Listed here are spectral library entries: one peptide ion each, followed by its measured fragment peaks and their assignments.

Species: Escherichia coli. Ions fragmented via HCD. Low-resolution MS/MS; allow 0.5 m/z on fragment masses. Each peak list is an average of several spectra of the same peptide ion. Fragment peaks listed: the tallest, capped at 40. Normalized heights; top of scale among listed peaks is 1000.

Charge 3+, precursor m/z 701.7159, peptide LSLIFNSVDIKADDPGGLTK
- <129.07, 108> y1-H2O+
- <136.00, 82>
- <173.11, 212> a2+
- <183.12, 127> b2-H2O+
- <199.20, 206>
- <201.06, 235> b2+
- <227.16, 78>
- <296.22, 350> b3-H2O+
- <297.23, 106>
- <314.17, 165> b3+
- <315.23, 77>
- <416.06, 80>
- <572.32, 1000> y6+
- <573.36, 271> y6+ isotope
- <601.98, 139>
- <676.37, 93>
- <687.42, 83> y7+
- <708.52, 109> y14++
- <765.63, 226> y15++
- <802.37, 85> y8+
- <830.15, 81>
- <839.20, 937> y16++
- <840.10, 197>
- <845.58, 87>
- <873.41, 217> y9+
- <874.39, 114>
- <895.74, 236> y17++
- <896.54, 84>
- <952.25, 202> y18++
- <953.07, 94>
- <992.58, 176>
- <995.75, 173> y19++
- <1001.58, 222> y10+
- <1002.61, 106> y10+ isotope
- <1105.60, 154>
- <1106.57, 120>
- <1114.62, 82> y11+
- <1218.71, 76>
- <1229.61, 82> y12+
- <1230.58, 129> b11+
Confidence: 99%

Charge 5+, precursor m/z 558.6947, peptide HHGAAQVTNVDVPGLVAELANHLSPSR
- <155.06, 139>
- <175.09, 105> y1+
- <187.14, 98>
- <200.12, 86>
- <240.30, 73>
- <250.99, 1000>
- <268.26, 90>
- <288.14, 87>
- <301.65, 109> b6++
- <329.13, 83>
- <351.24, 76> b7++
- <359.27, 109> y3+
- <367.16, 82>
- <392.79, 192>
- <438.40, 76>
- <446.21, 290> y4+
- <458.85, 149> b9++
- <498.13, 119>
- <508.36, 102> b10++
- <515.28, 90>
- <521.27, 220> y15+++
- <540.54, 148>
- <549.54, 133>
- <550.29, 118>
- <553.42, 74>
- <562.34, 114> y10++
- <565.80, 334> b11++
- <567.02, 139>
- <598.15, 459> y11++
- <602.34, 192> b6+
- <647.50, 225> y12++
- <701.42, 128> b7+
- <732.75, 133> y14++
- <772.85, 86>
- <781.20, 320> y15++
- <810.52, 119> y7+
- <1123.64, 92> y10+
- <1130.51, 72> b11+
- <1194.64, 97> y11+
- <1195.67, 72> y11+ isotope
Confidence: 99%

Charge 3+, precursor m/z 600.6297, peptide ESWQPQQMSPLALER
- <226.23, 162>
- <243.21, 130>
- <262.21, 265>
- <298.22, 107>
- <315.22, 202>
- <316.20, 121>
- <349.60, 113>
- <350.28, 156>
- <367.13, 137>
- <385.12, 129> b3-H2O+
- <388.18, 173>
- <393.30, 122> y7++
- <402.01, 219>
- <403.06, 132>
- <410.66, 237>
- <411.40, 111>
- <417.20, 162> y3+
- <458.43, 182>
- <488.31, 283> y4+
- <504.27, 145>
- <513.21, 113> b4-H2O+
- <523.98, 140>
- <531.12, 249> b4+
- <572.34, 134>
- <594.72, 142> prec-H2O+++
- <626.97, 153>
- <681.37, 146> y6-NH3+
- <683.43, 112> b12-H2O++
- <698.44, 1000> y6+
- <699.50, 493>
- <753.38, 122>
- <785.47, 457> y7+
- <786.47, 265> y7+ isotope
- <866.49, 174>
- <867.44, 116>
- <916.57, 164> y8+
- <917.53, 119> y8+ isotope
- <979.61, 150>
- <1044.55, 161> y9+
- <1045.61, 113> y9+ isotope
Confidence: 99%